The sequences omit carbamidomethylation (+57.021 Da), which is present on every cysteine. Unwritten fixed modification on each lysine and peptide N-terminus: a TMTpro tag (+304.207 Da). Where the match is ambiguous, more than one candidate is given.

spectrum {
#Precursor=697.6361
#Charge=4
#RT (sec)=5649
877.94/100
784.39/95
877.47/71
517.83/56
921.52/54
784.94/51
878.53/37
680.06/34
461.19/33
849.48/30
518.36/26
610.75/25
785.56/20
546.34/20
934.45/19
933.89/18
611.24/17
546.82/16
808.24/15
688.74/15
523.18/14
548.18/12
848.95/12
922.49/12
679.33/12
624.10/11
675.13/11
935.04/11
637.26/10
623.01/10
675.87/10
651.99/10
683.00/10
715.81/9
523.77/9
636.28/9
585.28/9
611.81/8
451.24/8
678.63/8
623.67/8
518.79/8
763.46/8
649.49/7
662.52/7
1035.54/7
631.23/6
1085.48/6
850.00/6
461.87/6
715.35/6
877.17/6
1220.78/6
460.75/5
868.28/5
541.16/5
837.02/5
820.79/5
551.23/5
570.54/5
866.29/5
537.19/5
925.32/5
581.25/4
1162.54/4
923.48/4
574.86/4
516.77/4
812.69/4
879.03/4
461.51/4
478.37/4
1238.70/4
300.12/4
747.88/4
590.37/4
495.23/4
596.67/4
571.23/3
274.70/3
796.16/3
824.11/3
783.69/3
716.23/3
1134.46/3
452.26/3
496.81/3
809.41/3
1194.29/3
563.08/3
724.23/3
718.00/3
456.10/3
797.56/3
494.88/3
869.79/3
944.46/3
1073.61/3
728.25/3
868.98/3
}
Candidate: MTVGDIIGEPFEIHPEVAPK (99%)
Mods: only the fixed ones
Theoretical neutral mass: 2786.5174 Da
Error: -0.7 ppm
Share of listed intensity explained: 36%
Cleavages seen: 11 of 19
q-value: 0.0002
Protein match: Oligopeptide transport ATP-binding protein OppF (KY5_5215, A0A291QFJ7)
Location: 154-173
Order not shown by the fragments: M1-T2, G4-D5, P10-H14, P15-E16, V17-A18
Marked peaks: 877.94 [y13++]; 784.39 [y11++]; 921.52 [b6+]; 461.19 [b6++]; 546.34 [b8++]; 934.45 [y14++]; 808.24 [b5+]; 523.18 [y11+++]; 548.18 [y2+]; 848.95 [y12++]; 675.13 [b4-H2O+]; 623.01 [y14+++]; 636.28 [b3+]; 585.28 [y13+++]; 451.24 [y1+]; 1035.54 [b16++]; 537.19 [b2+]; 452.26 [y1+ 13C]; 809.41 [b5+ 13C]; 944.46 [y6+]

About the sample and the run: The origin of the sample is Streptomyces formicae. Sample details: material: whole-cell biomass; medium: SFM agar; time: 5 days growth. Proteolysis: trypsin. Fragmentation was carried out by CID, with Orbitrap Eclipse as the instrument. Fragment masses are of low resolution, good to about 0.5 m/z.